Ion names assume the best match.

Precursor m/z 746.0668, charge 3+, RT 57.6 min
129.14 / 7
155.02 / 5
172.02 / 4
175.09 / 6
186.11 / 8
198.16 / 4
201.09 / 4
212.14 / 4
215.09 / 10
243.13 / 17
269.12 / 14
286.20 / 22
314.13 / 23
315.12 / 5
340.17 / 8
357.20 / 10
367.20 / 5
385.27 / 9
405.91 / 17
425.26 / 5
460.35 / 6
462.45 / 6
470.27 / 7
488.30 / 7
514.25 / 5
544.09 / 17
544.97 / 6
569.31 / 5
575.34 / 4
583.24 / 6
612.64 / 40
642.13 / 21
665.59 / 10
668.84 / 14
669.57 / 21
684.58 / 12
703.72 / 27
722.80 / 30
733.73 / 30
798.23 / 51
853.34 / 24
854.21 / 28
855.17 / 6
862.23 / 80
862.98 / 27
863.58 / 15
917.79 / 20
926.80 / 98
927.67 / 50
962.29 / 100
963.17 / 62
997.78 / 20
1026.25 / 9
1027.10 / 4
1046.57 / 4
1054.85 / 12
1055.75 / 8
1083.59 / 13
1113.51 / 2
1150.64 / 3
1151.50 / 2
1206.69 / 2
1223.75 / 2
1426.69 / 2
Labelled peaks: [(175.09, "y1+"), (405.91, "y7++"), (462.45, "y8++"), (544.09, "y9++"), (1223.75, "y10+"), (612.64, "y10++"), (668.84, "y11++"), (733.73, "y12++"), (798.23, "y13++"), (862.23, "y14++"), (926.80, "y15++"), (962.29, "y16++"), (997.78, "y17++"), (665.59, "y17+++"), (1026.25, "y18++"), (684.58, "y18+++"), (1054.85, "y19++"), (703.72, "y19+++"), (722.80, "y20+++"), (129.14, "b2+"), (186.11, "b3+"), (243.13, "b4+"), (314.13, "b5+"), (385.27, "b6+"), (514.25, "b7+"), (642.13, "b8+"), (1150.64, "b12+"), (1426.69, "b14+"), (367.20, "b6-H2O+"), (286.20, "a5+"), (215.09, "y2-NH3+ or a4+"), (357.20, "y6++ or a6+"), (917.79, "y15-H2O++ or y15-NH3++"), (1151.50, "b12+ isotope")]
Proposed peptide: AGGGAAEQEELHYIPIRVLGR
Match confidence: very strong, 99%
Modified residues: none
Formula: C98H158N30O30
Calculated mass: 2235.1760 Da
Precursor mass error: +1.1 ppm
Explained intensity: 68%
Organism: Homo sapiens
Order not shown by the fragments: P15-G20

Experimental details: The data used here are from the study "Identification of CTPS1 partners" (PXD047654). Species: Homo sapiens. Sample conditions: strain: HEK293T; material: cells; extract: GFP-Trap immunoprecipitate, on-bead tryptic digest. Cleavage enzyme: trypsin. Instrument: Orbitrap Fusion, HCD. Fragments were measured at unit resolution, so match them within 0.5 m/z.